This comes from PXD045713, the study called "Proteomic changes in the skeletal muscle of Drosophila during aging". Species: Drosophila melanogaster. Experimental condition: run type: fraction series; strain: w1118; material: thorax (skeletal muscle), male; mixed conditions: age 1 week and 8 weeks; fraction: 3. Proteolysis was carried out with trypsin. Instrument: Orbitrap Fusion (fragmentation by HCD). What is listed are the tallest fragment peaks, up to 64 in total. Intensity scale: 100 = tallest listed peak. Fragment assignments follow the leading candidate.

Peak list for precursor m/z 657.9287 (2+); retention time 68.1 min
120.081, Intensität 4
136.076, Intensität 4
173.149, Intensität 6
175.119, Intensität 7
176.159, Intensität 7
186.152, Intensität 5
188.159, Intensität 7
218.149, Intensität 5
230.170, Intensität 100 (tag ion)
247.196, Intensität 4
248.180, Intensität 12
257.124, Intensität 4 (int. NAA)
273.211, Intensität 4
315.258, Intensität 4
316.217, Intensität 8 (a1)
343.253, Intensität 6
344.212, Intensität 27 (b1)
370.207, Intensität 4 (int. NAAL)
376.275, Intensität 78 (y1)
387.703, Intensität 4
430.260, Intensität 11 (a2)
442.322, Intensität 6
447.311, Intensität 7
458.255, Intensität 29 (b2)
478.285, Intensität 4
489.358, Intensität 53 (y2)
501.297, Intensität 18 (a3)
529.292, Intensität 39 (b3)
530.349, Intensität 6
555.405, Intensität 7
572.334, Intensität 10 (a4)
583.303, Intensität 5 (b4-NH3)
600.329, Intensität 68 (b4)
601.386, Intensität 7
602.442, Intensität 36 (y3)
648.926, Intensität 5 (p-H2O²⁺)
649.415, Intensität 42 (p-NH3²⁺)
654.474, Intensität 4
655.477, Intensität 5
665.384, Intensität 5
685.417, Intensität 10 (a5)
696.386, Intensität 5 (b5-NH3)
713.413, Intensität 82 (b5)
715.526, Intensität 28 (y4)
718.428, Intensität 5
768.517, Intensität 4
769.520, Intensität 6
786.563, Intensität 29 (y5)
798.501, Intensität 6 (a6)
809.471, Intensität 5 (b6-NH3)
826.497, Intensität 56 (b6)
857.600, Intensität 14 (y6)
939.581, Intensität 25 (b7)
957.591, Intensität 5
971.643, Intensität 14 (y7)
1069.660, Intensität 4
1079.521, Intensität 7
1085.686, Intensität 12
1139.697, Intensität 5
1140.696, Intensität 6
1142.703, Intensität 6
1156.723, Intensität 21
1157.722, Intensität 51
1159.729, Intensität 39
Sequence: [+229.1629]-NNAALILK[+229.1629]
Confidence: very strong
Lower-ranked matches: -
PTMs: a TMT 6/10/11-plex tag on the N-terminus and a TMT 6/10/11-plex tag on K8; Elemental formula: C54[13C]8H109N13[15N]2O15; Calculated mass: 1313.8437 Da; Matched intensity: 73%; Bond coverage: 7 of 7; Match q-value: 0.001; From protein: Glia maturation factor (GMF, Q9VJL6); Protein's organism: Drosophila melanogaster; Order not fixed by the main ion series: none